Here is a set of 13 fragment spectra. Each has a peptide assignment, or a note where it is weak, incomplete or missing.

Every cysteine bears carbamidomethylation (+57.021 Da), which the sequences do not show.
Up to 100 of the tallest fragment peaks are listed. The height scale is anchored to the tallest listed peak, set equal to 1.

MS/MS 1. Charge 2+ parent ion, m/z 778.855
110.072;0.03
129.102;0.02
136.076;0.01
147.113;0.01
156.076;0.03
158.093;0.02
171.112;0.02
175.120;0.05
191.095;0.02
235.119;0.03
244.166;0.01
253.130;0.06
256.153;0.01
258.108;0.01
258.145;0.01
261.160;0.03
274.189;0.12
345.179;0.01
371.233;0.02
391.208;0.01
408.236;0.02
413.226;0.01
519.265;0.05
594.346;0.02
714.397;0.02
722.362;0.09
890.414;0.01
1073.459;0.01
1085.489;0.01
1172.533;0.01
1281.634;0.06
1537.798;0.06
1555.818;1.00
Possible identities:
#1 DSGILSM(+15.99)DPPDHTR: toss-up
Fragment matches: 722.362 = y6; 175.120 = y1; 110.072 = immonium H; 158.093 = y1-NH3; 413.226 = y3

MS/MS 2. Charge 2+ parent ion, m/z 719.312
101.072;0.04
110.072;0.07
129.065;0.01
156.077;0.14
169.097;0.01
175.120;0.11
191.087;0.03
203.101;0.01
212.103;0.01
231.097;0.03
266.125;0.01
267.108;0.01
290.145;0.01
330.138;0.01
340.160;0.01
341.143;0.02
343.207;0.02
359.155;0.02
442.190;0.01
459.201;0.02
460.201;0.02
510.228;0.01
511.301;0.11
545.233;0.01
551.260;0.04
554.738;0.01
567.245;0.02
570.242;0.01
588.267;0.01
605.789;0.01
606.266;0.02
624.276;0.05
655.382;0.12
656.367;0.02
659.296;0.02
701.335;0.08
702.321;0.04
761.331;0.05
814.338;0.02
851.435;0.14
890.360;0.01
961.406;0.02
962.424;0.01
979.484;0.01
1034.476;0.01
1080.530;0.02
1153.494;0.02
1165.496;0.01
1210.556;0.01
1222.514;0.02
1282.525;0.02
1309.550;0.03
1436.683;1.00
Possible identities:
#1 GASGGFAEHGGPAGEH: near certain
Modified residues: none
Elemental formula: C60H84N20O22
Cleavages seen: 12 of 15
Protein's organism: Streptomyces rimosus
Fragment matches: 156.077 = y1; 110.072 = immonium H; 624.276 = y7; 761.331 = y8; 101.072 = a2; 1309.550 = y14; 1282.525 = b15; 1222.514 = y13; 606.266 = y7-H2O; 961.406 = y10; 567.245 = y6; 1153.494 = b14; 459.201 = b6-H2O; 814.338 = b9; 1165.496 = y12; 890.360 = y9; 330.138 = b5; 129.065 = b2; 510.228 = y5; 554.738 = y11++; 212.103 = internal GGP; 267.108 = y2-H2O

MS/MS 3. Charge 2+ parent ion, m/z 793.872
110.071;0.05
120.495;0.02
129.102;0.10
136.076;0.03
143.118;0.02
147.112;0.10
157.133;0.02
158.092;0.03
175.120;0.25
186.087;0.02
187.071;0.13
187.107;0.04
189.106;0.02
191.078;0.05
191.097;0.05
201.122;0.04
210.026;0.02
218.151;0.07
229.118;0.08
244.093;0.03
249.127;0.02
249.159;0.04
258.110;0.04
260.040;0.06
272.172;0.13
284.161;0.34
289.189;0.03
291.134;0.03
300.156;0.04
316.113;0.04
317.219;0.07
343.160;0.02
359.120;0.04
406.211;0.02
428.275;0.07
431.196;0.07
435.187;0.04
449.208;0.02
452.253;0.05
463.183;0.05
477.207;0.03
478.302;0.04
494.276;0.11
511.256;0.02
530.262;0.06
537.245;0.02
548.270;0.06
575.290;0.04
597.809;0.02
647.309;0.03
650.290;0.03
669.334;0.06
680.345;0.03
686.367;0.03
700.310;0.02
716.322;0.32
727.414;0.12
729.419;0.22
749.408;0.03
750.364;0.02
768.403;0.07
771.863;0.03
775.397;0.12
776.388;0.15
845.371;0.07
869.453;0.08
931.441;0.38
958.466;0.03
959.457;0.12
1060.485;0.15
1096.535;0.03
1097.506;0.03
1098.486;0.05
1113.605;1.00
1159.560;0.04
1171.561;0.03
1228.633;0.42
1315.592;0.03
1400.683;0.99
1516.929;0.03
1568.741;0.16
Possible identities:
#1 ADGDDGGLTVEERPR: near certain
Modified residues: none
Elemental formula: C63H103N21O27
Cleavages seen: 8 of 14
Protein's organism: Streptomyces rimosus
Fragment matches: 1113.605 = y10; 1400.683 = y13; 1228.633 = y11; 175.120 = y1; 187.071 = b2; 272.172 = y2; 869.453 = y7-NH3; 229.118 = internal VE; 768.403 = y6-NH3; 428.275 = y3; 669.334 = y5-NH3; 201.122 = internal TV; 359.120 = b4; 244.093 = b3; 158.092 = y1-NH3; 686.367 = y5; 1315.592 = b13; 343.160 = internal DGGL

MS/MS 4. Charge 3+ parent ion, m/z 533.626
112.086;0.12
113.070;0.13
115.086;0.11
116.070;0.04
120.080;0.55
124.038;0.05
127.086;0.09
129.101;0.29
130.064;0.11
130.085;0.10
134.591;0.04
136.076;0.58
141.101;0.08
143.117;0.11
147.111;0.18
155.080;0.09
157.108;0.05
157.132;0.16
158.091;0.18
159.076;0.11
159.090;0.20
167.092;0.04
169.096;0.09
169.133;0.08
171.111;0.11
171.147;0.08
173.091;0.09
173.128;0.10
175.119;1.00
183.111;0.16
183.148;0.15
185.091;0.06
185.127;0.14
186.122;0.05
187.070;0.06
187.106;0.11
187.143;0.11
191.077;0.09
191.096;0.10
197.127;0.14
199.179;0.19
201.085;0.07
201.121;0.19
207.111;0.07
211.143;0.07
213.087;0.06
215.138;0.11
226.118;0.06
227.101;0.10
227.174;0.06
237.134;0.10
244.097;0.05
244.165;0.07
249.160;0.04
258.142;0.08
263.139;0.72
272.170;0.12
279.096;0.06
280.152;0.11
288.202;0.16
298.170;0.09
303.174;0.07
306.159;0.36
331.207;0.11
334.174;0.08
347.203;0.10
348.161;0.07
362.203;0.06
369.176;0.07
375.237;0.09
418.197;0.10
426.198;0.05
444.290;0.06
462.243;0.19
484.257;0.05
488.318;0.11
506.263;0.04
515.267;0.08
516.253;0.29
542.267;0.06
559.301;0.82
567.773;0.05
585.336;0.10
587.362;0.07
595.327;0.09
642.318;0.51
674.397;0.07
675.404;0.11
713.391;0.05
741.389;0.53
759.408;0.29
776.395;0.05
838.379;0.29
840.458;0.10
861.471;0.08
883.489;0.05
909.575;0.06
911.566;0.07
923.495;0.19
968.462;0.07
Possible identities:
#1 RPDTTAVVTVPWTR: very likely
Modified residues: none
Elemental formula: C71H115N21O21
Cleavages seen: 6 of 13
Protein's organism: Streptomyces rimosus
Fragment matches: 175.119 = y1; 559.301 = y4; 741.389 = b7; 642.318 = b6; 759.408 = y6; 159.090 = immonium W; 462.243 = y3; 923.495 = b9-H2O; 158.091 = y1-NH3; 112.086 = immonium R-NH3; 280.152 = y4++; 237.134 = b2-NH3; 840.458 = b8; 542.267 = y4-NH3; 713.391 = a7; 157.108 = y1-H2O; 484.257 = internal TVPW

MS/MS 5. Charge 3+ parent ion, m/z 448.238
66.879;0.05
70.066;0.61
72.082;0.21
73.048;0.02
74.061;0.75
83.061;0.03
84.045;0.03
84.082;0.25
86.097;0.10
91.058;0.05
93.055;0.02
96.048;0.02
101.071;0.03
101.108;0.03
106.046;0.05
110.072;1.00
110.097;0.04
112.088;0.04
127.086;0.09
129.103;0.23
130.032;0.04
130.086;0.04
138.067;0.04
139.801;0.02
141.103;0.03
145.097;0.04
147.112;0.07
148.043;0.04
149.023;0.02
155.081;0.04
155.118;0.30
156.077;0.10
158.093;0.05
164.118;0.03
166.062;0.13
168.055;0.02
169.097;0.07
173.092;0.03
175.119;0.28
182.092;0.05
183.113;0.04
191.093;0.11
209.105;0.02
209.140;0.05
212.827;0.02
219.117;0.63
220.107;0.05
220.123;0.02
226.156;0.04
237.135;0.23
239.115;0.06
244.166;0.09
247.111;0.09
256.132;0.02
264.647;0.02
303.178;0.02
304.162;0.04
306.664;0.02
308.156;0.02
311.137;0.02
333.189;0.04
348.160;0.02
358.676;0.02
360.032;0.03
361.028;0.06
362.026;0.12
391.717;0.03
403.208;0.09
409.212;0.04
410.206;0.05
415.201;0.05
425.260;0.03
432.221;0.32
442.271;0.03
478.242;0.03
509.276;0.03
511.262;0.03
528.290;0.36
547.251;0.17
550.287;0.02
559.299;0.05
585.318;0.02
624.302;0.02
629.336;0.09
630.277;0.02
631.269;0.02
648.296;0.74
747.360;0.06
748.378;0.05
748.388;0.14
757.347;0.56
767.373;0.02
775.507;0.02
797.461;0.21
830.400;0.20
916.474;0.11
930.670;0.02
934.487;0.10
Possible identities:
#1 VHTAPAHTPQQR: near certain
Modified residues: none
Elemental formula: C57H91N21O17
Cleavages seen: 6 of 11
Protein's organism: Streptomyces rimosus
Fragment matches: 110.072 = immonium H; 74.061 = immonium T; 70.066 = immonium P; 528.290 = y4; 175.119 = y1; 237.135 = b2; 72.082 = immonium V; 748.388 = y6-H2O; 916.474 = y8-H2O; 934.487 = y8; 629.336 = y5; 158.093 = y1-NH3; 559.299 = b6-H2O; 209.140 = a2; 112.088 = immonium R-NH3; 84.045 = immonium Q-NH3; 511.262 = y4-NH3; 101.071 = immonium Q; 264.647 = y4++; 256.132 = y4-NH3++; 303.178 = y2

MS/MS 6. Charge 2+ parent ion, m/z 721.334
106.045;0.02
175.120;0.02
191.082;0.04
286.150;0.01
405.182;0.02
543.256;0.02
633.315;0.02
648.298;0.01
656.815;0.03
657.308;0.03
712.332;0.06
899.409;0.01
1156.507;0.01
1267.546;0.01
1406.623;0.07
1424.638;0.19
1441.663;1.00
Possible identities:
#1 ERQEHEMVNNR: very likely
Modified residues: none
Elemental formula: C56H92N22O21S
Cleavages seen: 5 of 10
Fragment matches: 1441.663 = parent; 712.332 = parent-H2O++; 656.815 = y10++; 175.120 = y1; 633.315 = y5; 543.256 = b4; 405.182 = b6++; 1267.546 = b10; 648.298 = y10-NH3++; 1156.507 = y9; 899.409 = y7; 286.150 = b2

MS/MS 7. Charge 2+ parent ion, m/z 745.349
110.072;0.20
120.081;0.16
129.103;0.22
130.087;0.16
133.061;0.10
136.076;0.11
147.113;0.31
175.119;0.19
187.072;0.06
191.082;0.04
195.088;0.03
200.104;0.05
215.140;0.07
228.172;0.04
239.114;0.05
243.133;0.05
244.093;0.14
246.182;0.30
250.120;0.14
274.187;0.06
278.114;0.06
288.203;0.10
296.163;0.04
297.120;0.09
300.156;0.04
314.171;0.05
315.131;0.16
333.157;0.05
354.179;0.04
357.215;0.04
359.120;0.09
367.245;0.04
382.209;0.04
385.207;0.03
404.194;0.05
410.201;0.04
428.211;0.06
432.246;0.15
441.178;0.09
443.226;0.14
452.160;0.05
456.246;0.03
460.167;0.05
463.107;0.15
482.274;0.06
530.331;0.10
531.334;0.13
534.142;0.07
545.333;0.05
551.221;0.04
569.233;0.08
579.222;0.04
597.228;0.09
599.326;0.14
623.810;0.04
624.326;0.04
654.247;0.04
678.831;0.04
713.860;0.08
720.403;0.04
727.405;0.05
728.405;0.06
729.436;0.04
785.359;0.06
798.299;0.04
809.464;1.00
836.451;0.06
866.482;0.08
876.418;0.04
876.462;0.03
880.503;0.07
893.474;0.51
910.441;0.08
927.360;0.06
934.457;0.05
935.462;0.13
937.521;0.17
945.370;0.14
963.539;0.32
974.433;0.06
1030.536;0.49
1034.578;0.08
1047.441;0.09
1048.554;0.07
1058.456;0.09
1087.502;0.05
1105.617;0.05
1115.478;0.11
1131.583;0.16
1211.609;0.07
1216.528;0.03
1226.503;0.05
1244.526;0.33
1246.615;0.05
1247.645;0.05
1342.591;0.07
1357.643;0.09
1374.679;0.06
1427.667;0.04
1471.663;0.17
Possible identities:
#1 DQDTHGGSFLGEVK: near certain
Modified residues: none
Elemental formula: C63H96N18O24
Cleavages seen: 12 of 13
Protein's organism: Streptomyces rimosus
Fragment matches: 893.474 = y9; 1030.536 = y10; 1244.526 = b12; 147.113 = y1; 246.182 = y2; 129.103 = y1-H2O; 110.072 = immonium H; 1131.583 = y11; 130.087 = y1-NH3; 120.081 = immonium F; 432.246 = y4; 945.370 = b9; 244.093 = b2; 1115.478 = b11; 1357.643 = y13-NH3; 597.228 = b5; 1058.456 = b10; 359.120 = b3; 569.233 = a5; 836.451 = y8; 927.360 = b9-H2O; 1374.679 = y13; 1226.503 = b12-H2O; 460.167 = b4; 545.333 = y5; 1246.615 = y12; 798.299 = b8; 623.810 = y12++; 300.156 = internal LGE; 654.247 = b6; 228.172 = y2-H2O; 579.222 = b5-H2O; 678.831 = y13-H2O++; 357.215 = y3-H2O; 1216.528 = a12

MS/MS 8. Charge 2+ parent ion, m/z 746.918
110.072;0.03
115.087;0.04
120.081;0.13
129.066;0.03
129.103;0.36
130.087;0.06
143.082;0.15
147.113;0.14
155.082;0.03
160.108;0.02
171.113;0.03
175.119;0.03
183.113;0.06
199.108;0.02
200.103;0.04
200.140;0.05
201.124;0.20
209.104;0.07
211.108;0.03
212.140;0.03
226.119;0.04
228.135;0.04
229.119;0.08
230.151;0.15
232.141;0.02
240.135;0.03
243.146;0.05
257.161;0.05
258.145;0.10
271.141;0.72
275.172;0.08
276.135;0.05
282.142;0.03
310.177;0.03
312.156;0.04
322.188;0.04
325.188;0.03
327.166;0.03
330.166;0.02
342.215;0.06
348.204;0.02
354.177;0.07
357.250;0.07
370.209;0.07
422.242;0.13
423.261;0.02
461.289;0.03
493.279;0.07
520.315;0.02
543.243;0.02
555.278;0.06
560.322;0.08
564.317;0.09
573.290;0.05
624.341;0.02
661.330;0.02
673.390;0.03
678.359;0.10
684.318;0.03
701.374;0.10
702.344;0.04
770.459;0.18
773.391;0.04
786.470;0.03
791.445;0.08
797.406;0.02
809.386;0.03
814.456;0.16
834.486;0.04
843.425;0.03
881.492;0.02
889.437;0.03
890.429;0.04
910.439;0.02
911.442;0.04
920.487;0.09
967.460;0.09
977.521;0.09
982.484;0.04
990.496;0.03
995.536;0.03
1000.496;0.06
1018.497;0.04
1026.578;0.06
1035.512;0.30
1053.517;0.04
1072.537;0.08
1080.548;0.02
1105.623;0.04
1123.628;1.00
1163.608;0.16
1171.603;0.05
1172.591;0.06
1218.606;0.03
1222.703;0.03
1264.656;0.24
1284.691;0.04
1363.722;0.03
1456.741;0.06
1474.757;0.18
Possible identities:
#1 AAQVPGAQPIHLYK: near certain
Modified residues: none
Elemental formula: C69H109N19O18
Cleavages seen: 9 of 13
Protein's organism: Streptomyces rimosus
Fragment matches: 1123.628 = y10; 271.141 = b3; 129.103 = y1-H2O; 770.459 = y6; 143.082 = b2; 147.113 = y1; 564.317 = internal PGAQPI; 560.322 = y4; 370.209 = b4; 354.177 = internal PGAQ; 1026.578 = y9; 342.215 = a4; 130.087 = y1-NH3; 243.146 = a3; 115.087 = a2; 226.119 = internal PGA; 461.289 = internal PIHL; 110.072 = immonium H; 310.177 = y2; 325.188 = internal QVP; 1222.703 = y11; 423.261 = y3; 348.204 = internal PIH; 881.492 = y7-NH3

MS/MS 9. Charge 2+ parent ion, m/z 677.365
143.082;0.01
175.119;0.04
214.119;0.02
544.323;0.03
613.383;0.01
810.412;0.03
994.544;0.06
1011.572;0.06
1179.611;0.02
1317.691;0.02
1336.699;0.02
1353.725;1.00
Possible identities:
#1 AAAEPVRDQAVAR: very likely
Modified residues: none
Elemental formula: C56H96N20O19
Cleavages seen: 5 of 12
Protein's organism: Streptomyces rimosus
Fragment matches: 1353.725 = parent; 994.544 = y9-NH3; 1011.572 = y9; 175.119 = y1; 544.323 = y5; 810.412 = b8; 214.119 = b3; 1179.611 = b12; 143.082 = b2

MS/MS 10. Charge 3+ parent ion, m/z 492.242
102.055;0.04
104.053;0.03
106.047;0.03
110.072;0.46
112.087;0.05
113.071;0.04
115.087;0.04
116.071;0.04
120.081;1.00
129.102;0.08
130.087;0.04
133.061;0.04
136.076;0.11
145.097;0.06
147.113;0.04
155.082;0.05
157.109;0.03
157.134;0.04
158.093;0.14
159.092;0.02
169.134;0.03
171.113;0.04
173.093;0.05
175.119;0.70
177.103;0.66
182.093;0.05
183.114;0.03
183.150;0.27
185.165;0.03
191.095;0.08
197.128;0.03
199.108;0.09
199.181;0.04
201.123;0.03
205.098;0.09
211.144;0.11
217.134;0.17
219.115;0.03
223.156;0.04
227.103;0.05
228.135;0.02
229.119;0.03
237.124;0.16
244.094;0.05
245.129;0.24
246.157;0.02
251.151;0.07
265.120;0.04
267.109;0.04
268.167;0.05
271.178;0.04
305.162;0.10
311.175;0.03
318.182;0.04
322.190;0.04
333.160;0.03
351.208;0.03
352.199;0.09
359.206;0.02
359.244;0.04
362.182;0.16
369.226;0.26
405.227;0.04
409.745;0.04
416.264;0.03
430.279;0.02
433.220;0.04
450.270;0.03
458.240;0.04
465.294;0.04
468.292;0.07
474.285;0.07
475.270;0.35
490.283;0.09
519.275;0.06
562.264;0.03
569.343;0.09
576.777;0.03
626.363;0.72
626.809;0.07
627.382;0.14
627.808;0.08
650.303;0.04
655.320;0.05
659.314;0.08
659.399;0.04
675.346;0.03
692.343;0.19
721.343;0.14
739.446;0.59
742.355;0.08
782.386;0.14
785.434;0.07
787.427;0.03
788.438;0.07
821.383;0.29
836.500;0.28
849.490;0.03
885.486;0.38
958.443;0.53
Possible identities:
#1 GFQAIHESDMALR: near certain
Modified residues: none
Elemental formula: C63H99N19O20S
Cleavages seen: 8 of 12
Protein's organism: Streptomyces rimosus
Fragment matches: 120.081 = immonium F; 175.119 = y1; 177.103 = a2; 958.443 = y8; 110.072 = immonium H; 821.383 = y7; 692.343 = y6; 158.093 = y1-NH3; 305.162 = a3; 490.283 = y4; 205.098 = b2; 626.809 = y11-H2O++; 112.087 = immonium R-NH3; 102.055 = immonium E; 359.244 = y3; 271.178 = y2-NH3; 322.190 = internal AIH; 104.053 = immonium M; 157.109 = y1-H2O; 333.160 = b3

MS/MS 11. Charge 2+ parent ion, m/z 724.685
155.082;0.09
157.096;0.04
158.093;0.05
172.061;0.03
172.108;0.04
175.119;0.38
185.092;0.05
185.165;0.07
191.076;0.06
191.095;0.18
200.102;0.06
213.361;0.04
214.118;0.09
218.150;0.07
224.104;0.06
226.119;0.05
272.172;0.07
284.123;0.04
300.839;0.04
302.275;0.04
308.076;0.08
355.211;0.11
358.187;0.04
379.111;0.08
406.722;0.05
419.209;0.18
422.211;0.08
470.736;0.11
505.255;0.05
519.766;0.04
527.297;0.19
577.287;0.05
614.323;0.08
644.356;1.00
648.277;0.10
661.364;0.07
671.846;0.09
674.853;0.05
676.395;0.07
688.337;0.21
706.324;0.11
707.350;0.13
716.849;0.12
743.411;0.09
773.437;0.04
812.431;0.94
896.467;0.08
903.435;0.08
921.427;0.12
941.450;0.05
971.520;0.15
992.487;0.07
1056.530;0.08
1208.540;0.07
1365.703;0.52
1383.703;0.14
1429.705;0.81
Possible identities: no peptide assigned

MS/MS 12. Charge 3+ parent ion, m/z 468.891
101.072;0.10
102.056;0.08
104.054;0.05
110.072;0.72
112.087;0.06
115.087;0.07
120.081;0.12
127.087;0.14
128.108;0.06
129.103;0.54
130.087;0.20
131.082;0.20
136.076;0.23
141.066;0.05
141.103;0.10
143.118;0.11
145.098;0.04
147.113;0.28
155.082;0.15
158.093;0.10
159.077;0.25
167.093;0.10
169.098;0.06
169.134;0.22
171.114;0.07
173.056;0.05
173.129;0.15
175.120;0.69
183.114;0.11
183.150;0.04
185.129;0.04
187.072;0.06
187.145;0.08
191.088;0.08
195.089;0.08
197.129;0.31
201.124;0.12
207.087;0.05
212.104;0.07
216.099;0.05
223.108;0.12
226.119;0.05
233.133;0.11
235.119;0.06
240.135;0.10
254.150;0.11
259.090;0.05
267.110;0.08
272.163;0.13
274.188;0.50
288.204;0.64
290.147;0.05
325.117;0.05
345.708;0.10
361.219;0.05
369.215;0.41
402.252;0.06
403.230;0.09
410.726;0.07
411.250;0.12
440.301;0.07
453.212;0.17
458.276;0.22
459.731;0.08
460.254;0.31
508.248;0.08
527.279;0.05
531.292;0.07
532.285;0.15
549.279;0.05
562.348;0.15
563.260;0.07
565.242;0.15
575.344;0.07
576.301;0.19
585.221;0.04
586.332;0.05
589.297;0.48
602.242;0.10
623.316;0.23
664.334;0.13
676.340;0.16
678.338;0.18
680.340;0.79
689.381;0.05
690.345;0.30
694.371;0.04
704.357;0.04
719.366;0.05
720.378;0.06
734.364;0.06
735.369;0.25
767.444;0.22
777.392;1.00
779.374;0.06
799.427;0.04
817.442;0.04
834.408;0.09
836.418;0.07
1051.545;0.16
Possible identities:
#1 EKDDNLTGEDIR: very likely
Modified residues: none
Elemental formula: C56H93N17O25
Cleavages seen: 6 of 11
Protein's organism: Streptomyces rimosus
Fragment matches: 175.120 = y1; 288.204 = y2; 589.297 = y5; 690.345 = y6; 158.093 = y1-NH3; 240.135 = b2-H2O; 602.242 = b5; 403.230 = y3; 102.056 = a1; 112.087 = immonium R-NH3; 585.221 = b5-NH3

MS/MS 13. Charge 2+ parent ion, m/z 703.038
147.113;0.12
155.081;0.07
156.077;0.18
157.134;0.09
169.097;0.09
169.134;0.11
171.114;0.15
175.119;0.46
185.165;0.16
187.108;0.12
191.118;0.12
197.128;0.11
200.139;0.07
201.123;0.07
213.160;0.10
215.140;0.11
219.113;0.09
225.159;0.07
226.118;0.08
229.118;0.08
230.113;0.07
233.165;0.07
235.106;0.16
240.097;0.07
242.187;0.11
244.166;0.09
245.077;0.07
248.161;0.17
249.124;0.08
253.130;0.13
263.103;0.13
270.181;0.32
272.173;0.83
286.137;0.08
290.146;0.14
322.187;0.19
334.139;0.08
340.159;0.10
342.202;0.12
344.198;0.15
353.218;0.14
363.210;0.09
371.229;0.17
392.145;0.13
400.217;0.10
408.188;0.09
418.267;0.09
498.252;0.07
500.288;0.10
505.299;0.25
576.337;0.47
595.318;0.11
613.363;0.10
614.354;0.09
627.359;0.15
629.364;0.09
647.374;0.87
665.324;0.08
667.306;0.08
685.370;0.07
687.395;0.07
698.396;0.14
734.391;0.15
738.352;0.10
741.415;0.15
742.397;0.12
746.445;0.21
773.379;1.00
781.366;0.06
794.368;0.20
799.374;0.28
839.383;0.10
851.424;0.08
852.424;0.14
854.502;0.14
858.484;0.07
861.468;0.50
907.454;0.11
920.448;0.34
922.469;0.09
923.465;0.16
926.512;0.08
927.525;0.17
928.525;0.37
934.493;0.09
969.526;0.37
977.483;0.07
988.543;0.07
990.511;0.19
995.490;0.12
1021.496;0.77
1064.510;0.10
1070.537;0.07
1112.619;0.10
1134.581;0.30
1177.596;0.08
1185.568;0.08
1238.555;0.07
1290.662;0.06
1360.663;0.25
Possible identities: none found

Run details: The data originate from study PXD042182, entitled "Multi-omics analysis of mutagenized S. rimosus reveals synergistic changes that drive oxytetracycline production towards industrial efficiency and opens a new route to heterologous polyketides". The sample material stems from Streptomyces rimosus subsp. rimosus. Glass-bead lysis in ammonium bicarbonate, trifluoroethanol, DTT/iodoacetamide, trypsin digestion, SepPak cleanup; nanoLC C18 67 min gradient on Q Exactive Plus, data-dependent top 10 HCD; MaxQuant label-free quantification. Cleaved with trypsin. The software merged each recognised isotope cluster into one peak at charge 1.